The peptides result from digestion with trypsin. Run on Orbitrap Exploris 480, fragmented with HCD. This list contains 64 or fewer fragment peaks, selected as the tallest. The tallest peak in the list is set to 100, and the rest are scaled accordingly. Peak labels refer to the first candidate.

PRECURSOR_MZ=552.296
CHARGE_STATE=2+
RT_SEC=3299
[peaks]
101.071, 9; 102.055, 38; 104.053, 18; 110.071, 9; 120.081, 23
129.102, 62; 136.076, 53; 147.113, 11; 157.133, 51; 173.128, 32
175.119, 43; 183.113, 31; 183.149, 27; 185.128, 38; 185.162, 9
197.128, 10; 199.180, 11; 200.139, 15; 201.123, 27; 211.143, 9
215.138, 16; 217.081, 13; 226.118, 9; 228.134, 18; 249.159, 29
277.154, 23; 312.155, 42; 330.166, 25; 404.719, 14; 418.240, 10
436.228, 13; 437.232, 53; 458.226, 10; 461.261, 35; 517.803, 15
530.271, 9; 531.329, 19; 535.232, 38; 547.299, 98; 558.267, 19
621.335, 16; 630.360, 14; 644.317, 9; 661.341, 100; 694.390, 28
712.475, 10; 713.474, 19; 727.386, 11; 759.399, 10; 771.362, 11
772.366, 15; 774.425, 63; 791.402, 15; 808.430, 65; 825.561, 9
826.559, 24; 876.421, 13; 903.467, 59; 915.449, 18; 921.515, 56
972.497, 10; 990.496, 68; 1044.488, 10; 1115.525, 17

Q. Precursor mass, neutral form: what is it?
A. 1102.577 Da, obtained as 2 × (m/z − 1.00728).

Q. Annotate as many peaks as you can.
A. [(175.12, "y1"), (547.30, "y4"), (661.34, "y5"), (774.43, "y6"), (903.47, "y7"), (990.50, "y8"), (201.12, "b2"), (330.17, "b3"), (530.27, "y4-NH3"), (644.32, "y5-NH3"), (972.50, "y8-H2O"), (183.11, "b2-H2O"), (312.16, "b3-H2O"), (173.13, "a2"), (101.07, "Imm-Q"), (102.06, "Imm-E"), (120.08, "Imm-F")]

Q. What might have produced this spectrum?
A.
  LSEINPQFR [0.99]

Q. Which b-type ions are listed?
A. b2 and b3.

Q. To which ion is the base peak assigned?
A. m/z 661.341 is labelled y5, which refers to the last 5 residues (NPQFR), charge 1+.

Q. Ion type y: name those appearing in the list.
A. y1, y4, y5, y6, y7 and y8.